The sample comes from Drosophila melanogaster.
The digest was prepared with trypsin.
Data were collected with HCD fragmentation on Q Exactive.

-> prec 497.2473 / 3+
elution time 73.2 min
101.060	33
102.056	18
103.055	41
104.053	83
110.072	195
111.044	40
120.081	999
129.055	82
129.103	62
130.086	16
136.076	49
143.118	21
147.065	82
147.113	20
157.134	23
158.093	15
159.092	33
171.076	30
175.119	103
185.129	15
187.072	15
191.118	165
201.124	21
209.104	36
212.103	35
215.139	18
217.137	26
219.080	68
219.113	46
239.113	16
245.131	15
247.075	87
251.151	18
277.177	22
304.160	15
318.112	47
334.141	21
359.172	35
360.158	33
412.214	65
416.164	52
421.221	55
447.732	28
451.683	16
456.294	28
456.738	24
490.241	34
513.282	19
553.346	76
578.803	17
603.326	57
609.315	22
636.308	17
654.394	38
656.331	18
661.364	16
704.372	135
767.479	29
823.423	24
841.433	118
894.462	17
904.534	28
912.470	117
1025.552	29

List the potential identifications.
FADMLAHTLWER
Assignment confidence: 99%

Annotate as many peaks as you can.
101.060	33 n/a
102.056	18 imm(E)
103.055	41 n/a
104.053	83 imm(M)
110.072	195 imm(H)
111.044	40 n/a
120.081	999 imm(F)
129.055	82 n/a
129.103	62 n/a
130.086	16 n/a
136.076	49 n/a
143.118	21 n/a
147.065	82 n/a
147.113	20 n/a
157.134	23 internal LA-CO
158.093	15 y1-NH3
159.092	33 imm(W)
171.076	30 n/a
175.119	103 y1
185.129	15 internal LA
187.072	15 internal AD
191.118	165 a2
201.124	21 n/a
209.104	36 internal AH
212.103	35 n/a
215.139	18 internal TL
217.137	26 internal ML-CO
219.080	68 internal DM-CO
219.113	46 b2
239.113	16 internal HT
245.131	15 internal ML
247.075	87 internal DM
251.151	18 n/a
277.177	22 n/a
304.160	15 y2
318.112	47 internal ADM
334.141	21 b3
359.172	35 n/a
360.158	33 internal DML
412.214	65 y6-H2O^2+
416.164	52 n/a
421.221	55 y6^2+
447.732	28 y7-H2O^2+
451.683	16 n/a
456.294	28 n/a
456.738	24 y7^2+
490.241	34 y3
513.282	19 y8^2+
553.346	76 n/a
578.803	17 y9^2+
603.326	57 y4
609.315	22 n/a
636.308	17 y10^2+
654.394	38 n/a
656.331	18 n/a
661.364	16 n/a
704.372	135 y5
767.479	29 n/a
823.423	24 y6-H2O
841.433	118 y6
894.462	17 y7-H2O
904.534	28 n/a
912.470	117 y7
1025.552	29 y8

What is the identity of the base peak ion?
That's imm(F) at m/z 120.081, in other words the immonium ion of phenylalanine.

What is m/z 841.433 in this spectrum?
Peak m/z 841.433 -> y6: the last 6 residues (HTLWER), charge 1+.

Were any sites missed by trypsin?
It has none.